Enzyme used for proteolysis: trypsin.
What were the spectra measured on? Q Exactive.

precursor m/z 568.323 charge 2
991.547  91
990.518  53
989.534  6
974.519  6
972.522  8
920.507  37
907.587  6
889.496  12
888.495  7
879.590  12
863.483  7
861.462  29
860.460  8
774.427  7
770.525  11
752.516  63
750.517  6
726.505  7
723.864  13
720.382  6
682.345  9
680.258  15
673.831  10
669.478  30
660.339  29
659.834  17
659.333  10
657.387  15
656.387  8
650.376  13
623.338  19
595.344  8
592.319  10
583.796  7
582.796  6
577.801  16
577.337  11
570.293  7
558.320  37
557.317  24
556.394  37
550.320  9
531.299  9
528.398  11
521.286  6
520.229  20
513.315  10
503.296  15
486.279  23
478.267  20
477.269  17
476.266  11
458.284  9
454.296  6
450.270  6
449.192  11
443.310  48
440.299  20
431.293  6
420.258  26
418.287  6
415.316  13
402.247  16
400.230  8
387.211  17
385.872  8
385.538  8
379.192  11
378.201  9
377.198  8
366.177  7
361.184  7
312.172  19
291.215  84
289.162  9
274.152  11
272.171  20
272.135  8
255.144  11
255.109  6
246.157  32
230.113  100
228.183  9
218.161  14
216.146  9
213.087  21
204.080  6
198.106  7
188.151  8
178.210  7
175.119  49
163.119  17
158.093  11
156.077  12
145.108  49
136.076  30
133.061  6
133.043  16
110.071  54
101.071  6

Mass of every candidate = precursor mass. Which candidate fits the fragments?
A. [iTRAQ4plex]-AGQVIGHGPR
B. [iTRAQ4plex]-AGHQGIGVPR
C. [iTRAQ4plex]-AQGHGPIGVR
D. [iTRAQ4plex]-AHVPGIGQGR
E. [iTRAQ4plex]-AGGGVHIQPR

E - [iTRAQ4plex]-AGGGVHIQPR.

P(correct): 99%
Fragment ions:
- 101.071: Imm-Q
- 110.071: Imm-H
- 145.108: intact tag
- 158.093: y(1)-NH3
- 175.119: y(1)
- 188.151: a(1)
- 216.146: b(1)
- 255.144: y(2)-NH3
- 272.171: y(2)
- 312.172: b(6)^2+
- 387.211: b(4)
- 400.230: y(3)
- 458.284: a(5)
- 486.279: b(5)
- 513.315: y(4)
- 595.344: a(6)
- 623.338: b(6)
- 650.376: y(5)
- 863.483: y(8)
- 920.507: y(9)